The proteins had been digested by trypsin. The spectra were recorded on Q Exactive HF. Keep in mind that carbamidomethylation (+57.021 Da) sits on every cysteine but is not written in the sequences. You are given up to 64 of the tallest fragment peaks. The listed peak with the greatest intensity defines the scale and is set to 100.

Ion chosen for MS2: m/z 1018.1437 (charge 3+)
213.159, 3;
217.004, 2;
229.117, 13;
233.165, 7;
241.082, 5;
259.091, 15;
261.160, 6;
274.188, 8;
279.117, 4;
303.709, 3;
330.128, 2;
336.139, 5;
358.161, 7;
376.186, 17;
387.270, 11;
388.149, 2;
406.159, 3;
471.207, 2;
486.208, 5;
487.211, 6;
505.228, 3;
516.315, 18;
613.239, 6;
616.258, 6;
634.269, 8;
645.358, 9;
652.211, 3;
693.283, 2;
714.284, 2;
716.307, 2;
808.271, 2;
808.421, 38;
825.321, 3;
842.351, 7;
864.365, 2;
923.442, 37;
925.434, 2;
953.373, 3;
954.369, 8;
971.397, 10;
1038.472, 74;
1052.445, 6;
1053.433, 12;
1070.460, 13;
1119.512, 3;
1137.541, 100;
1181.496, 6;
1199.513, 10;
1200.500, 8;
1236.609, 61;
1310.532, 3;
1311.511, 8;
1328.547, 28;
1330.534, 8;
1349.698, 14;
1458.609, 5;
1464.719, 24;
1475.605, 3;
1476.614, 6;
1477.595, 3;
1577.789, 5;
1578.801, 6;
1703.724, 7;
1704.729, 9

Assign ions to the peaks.
y2+ = 274.188; y3+ = 387.270; y4+ = 516.315; y5+ = 645.358; y6+ = 808.421; y7+ = 923.442; y8+ = 1038.472; y9+ = 1137.541; y10+ = 1236.609; y11+ = 1349.698; y12+ = 1464.719; y13+ = 1577.789; y23+++ = 925.434; b2+ = 279.117; b3+ = 336.139; b5+ = 613.239; b6+ = 714.284; b7+ = 842.351; b8+ = 971.397; b9+ = 1070.460; b10+ = 1199.513; b11+ = 1328.547; b12+ = 1475.605; b14+ = 1703.724; y9-H2O+ = 1119.512; b7-NH3+ = 825.321; b8-H2O+ = 953.373; b8-NH3+ = 954.369; b9-H2O+ = 1052.445; b9-NH3+ = 1053.433; b10-H2O+ = 1181.496; b11-H2O+ = 1310.532; b11-NH3+ = 1311.511; b12-NH3+ = 1458.609; internal IV = 213.159; internal EV = 229.117; internal FL-CO = 233.165; internal EE-H2O = 241.082; internal EE = 259.091; internal FL = 261.160; internal VDD = 330.128; internal EVE = 358.161; internal FLD = 376.186; internal EEF-H2O = 388.149; internal EEF = 406.159; internal VEEF = 505.228; y13+ 13C = 1578.801; b14+ 13C = 1704.729

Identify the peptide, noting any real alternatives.
MFGYNTQEVEEFLDIVVDDYEELVR, 99%